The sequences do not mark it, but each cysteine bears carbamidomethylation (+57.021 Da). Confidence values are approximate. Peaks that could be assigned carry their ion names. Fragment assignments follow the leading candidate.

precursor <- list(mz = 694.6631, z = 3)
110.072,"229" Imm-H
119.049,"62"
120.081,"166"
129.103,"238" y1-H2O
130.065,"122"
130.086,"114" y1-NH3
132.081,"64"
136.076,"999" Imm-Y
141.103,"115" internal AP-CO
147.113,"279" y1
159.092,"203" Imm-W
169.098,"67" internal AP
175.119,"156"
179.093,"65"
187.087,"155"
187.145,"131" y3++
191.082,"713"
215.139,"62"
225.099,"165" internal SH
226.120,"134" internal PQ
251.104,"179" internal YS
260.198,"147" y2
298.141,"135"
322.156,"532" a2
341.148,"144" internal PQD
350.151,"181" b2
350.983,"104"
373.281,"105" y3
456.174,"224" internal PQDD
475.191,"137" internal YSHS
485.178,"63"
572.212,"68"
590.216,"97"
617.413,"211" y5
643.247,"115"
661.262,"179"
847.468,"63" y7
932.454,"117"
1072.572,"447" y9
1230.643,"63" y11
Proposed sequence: YWN[+0.9840]YSHSAPQDDLMLIK [95%]
PTMs: deamidation on N3
Calculated monoisotopic mass: 2080.9564 Da
Precursor mass error: +5.3 ppm
Matched intensity: 68%
From protein: Probable inactive serine protease 37 (PRSS37, A4D1T9)
Protein positions: 88-104
Organism: Homo sapiens
Measured neutral mass: 2080.967 Da
Order not fixed by the main ion series: Y1-W2, N3-H6, S7-A8, P9-Q10, L13-M14

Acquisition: The specimen is from Homo sapiens. The proteins underwent trypsin digestion. The fragments were produced by HCD.